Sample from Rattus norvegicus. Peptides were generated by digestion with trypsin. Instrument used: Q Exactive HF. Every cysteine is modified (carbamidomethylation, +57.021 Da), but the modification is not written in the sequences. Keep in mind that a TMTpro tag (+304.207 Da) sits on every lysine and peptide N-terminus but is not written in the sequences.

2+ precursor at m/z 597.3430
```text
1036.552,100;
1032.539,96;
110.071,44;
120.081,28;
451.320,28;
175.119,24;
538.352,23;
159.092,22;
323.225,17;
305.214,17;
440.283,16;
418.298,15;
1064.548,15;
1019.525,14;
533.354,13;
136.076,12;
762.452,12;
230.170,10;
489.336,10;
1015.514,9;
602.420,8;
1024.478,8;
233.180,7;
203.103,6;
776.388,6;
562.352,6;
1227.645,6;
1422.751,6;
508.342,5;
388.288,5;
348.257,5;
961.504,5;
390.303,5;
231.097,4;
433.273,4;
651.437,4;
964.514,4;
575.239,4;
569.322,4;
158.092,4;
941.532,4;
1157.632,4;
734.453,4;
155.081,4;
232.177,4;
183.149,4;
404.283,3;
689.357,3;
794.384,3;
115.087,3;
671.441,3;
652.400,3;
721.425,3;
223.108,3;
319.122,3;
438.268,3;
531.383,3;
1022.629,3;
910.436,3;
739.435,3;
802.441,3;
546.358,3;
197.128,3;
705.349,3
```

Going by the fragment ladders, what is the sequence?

With m/z 597.3430 and charge 2+, the precursor has a neutral mass of 1192.671 Da.

The y ladder begins at 19.018 (water plus a proton) and is read from the C-terminus:
y1 175.119: +156.101 = R
y? 705.349: +530.230 = a stretch of undetermined residues
y? 776.388: +71.039 = A
Delta (MH+ - last y): 417.29 = L/I with the terminal +304.21

b ladder from the N-terminus, baseline proton = 1.007:
b1 418.298: +417.291 = L/I with the terminal +304.21
b2 489.336: +71.038 = A
b3 602.420: +113.084 = L/I
b4 762.452: +160.032 = C(+57.02)
Last b ion to MH+ minus water: 413.22 = a stretch of undetermined residues

b 762.452 plus y 175.119 differs from the neutral mass plus two protons by 257.11 = a mass that would fit A + W, or E + Q

Combined: LALC[257.11]R. These steps give only the mass of each gap. I and L are not distinguished.

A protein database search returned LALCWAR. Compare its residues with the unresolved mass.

- WA: calculated 257.116, observed 257.11
The whole peptide comes to 1192.671 Da, against 1192.671 measured.

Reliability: 99%
Fragment ions: 158.092 -> y1-NH3+; 159.092 -> W immonium; 175.119 -> y1+; 305.214 -> intact tag; 390.303 -> a1+; 418.298 -> b1+; 489.336 -> b2+; 575.239 -> y4-NH3+; 602.420 -> b3+; 705.349 -> y5+; 734.453 -> a4+; 762.452 -> b4+; 776.388 -> y6+